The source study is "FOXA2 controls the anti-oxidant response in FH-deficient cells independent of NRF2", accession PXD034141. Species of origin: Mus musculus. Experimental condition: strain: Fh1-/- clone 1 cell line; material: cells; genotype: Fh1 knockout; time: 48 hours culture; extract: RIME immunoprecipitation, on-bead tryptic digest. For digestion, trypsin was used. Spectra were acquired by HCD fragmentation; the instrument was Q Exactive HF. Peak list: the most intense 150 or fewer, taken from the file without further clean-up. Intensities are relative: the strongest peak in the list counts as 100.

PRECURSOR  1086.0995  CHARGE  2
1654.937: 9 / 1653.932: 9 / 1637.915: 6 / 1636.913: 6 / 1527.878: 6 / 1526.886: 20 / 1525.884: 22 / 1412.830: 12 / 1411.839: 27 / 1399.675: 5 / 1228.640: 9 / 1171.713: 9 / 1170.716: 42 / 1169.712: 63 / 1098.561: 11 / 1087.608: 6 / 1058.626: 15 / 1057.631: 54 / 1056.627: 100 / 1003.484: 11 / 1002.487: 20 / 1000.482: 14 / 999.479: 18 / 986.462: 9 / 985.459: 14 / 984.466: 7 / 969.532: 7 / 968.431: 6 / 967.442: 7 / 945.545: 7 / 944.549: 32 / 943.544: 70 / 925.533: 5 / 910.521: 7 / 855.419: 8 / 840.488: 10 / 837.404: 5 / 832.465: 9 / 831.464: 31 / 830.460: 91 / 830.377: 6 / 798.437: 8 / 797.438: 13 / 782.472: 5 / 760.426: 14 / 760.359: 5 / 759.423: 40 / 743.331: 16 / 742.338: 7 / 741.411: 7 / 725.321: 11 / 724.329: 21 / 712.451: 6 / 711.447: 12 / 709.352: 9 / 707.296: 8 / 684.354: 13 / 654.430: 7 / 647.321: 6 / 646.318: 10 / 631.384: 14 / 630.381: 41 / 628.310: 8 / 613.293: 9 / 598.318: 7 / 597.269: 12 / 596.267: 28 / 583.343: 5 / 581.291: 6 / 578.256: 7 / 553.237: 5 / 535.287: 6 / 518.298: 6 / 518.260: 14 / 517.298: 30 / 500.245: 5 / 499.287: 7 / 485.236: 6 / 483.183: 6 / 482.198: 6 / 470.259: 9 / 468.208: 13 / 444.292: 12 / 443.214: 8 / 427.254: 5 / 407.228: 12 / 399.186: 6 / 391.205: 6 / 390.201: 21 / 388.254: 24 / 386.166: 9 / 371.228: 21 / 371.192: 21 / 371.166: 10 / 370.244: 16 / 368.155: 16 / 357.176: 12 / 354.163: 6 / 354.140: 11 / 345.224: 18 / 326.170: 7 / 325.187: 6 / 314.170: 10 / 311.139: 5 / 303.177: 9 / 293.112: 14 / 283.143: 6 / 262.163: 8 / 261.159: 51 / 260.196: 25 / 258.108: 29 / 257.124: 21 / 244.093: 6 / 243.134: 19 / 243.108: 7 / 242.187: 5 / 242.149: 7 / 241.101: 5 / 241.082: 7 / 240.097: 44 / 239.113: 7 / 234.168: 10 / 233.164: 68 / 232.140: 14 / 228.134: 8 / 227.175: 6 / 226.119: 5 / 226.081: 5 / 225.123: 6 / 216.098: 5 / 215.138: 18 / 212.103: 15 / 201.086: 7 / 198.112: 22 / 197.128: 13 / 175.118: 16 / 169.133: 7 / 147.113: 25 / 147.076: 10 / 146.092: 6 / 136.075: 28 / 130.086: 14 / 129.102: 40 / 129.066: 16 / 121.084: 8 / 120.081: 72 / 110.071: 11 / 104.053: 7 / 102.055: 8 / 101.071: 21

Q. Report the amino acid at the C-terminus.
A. That is lysine (K).

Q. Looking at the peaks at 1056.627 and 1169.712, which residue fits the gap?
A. A difference of 113.085 is observed; it matches leucine or isoleucine (L/I), residue mass 113.084.

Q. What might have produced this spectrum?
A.
  FLEQQNK[Glutaryl]ILLAELEQLK, highly likely

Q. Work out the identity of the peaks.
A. y1 (147.113) | y2 (260.196) | y3 (388.254) | y4 (517.298) | y5 (630.381) | y6 (759.423) | y7 (830.460) | y8 (943.544) | y9 (1056.627) | y10 (1169.712) | y11 (1411.839) | y12 (1525.884) | y13 (1653.932) | b2 (261.159) | b3 (390.201) | b4 (518.260) | b5 (646.318) | b6 (760.359) | b7 (1002.487) | y1-H2O (129.102) | y1-NH3 (130.086) | y2-H2O (242.187) | y3-H2O (370.244) | y3-NH3 (371.228) | y4-H2O (499.287) | y6-H2O (741.411) | y8-H2O (925.533) | b4-H2O (500.245) | b5-H2O (628.310) | b6-NH3 (743.331) | b7-NH3 (985.459) | a2 (233.164) | internal AE (201.086) | internal LE-CO (215.138) | internal LE-H2O (225.123) | internal IL (227.175) | internal EQ-H2O (240.097) | internal QL (242.149) | internal QN (243.108) | internal LE (243.134) | internal QQ (257.124) | internal EQ (258.108) | internal LAE (314.170) | internal NK[Glutaryl] (357.176) | internal EQQ-H2O (368.155) | internal QQN (371.166) | internal LEQ (371.192) | internal EQQ (386.166) | internal LLAE (427.254) | internal AELE (443.214) | internal NK[Glutaryl]I (470.259) | internal QNK[Glutaryl] (485.236) | internal NK[Glutaryl]IL (583.343) | internal QNK[Glutaryl]I (598.318) | internal QQNK[Glutaryl] (613.293) | Q immonium (101.071) | E immonium (102.055) | F immonium (120.081) | F immonium isotope (121.084) | a2 isotope (234.168) | internal EQ-H2O isotope (241.101) | b2 isotope (262.163) | b3 isotope (391.205) | y4 isotope (518.298) | y5 isotope (631.384) | b5 isotope (647.321) | y6 isotope (760.426) | y7 isotope (831.464) | y7 2nd isotope (832.465) | y8 isotope (944.549) | y8 2nd isotope (945.545) | b7-NH3 isotope (986.462) | b7 isotope (1003.484) | y9 isotope (1057.631) | y9 2nd isotope (1058.626) | y10 isotope (1170.716) | y10 2nd isotope (1171.713) | y12 isotope (1526.886) | y12 2nd isotope (1527.878) | y13 isotope (1654.937)

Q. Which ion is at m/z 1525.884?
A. The ion at m/z 1525.884 is y12, corresponding to the last 12 residues (NKILLAELEQLK), charge 1+.

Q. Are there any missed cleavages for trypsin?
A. None present.